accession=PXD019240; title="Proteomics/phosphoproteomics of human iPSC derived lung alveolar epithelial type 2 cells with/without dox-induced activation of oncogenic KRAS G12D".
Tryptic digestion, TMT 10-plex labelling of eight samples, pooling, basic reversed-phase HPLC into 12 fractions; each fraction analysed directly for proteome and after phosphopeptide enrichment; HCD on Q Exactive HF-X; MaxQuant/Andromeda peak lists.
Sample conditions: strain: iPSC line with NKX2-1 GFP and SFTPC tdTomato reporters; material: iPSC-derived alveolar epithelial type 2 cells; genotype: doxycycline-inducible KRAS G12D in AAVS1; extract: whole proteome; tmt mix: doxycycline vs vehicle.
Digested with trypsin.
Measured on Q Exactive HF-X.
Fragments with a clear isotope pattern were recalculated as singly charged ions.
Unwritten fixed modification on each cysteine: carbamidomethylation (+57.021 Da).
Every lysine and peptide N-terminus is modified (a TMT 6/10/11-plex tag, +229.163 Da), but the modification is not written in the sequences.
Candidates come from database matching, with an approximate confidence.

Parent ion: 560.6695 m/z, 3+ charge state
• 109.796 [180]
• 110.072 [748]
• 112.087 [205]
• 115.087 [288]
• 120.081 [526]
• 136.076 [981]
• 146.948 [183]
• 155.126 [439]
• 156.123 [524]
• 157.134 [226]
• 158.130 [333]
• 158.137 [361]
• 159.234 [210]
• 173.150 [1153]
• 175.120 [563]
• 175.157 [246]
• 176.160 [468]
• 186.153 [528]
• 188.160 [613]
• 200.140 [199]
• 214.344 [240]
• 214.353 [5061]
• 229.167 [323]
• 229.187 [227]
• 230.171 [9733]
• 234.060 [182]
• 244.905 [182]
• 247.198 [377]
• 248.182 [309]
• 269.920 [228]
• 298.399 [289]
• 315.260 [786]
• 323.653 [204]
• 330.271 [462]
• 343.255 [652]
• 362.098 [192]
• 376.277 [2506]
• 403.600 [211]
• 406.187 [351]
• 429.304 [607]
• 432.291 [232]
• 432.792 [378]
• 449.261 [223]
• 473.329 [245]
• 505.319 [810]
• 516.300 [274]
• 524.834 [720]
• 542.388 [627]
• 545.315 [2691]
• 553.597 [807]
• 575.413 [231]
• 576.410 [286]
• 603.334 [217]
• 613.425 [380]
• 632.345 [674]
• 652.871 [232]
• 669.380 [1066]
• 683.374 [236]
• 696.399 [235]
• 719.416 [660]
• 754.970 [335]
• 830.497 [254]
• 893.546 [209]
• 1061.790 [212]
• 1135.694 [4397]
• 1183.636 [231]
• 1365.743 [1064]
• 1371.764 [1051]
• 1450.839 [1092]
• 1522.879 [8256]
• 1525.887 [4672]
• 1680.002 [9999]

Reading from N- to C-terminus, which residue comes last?
Lysine, i.e. K.

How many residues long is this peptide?
9 residues.

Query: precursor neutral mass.
1678.987 Da [(m/z − 1.00728) × 3].

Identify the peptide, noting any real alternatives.
LSDSPSMKK (highly likely, 95%)

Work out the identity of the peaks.
whole tag = 230.171; a1+ = 315.260; b1+ = 343.255; y1+ = 376.277; y3++ = 432.792; y5++ = 524.834; b3+ = 545.315; b4+ = 632.345; b8++ = 652.871; y8++ = 669.380; y6+ = 1135.694; p+ = 1680.002

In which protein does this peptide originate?
Polymerase delta-interacting protein 3 (POLDIP3, Q9BY77), residues 365 to 373.

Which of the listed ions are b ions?
b1, b3, b4 and b8.

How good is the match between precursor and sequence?
-1.8 ppm, based on a calculated m/z of 560.6705.

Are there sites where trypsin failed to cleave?
Missed sites: 1, after K8.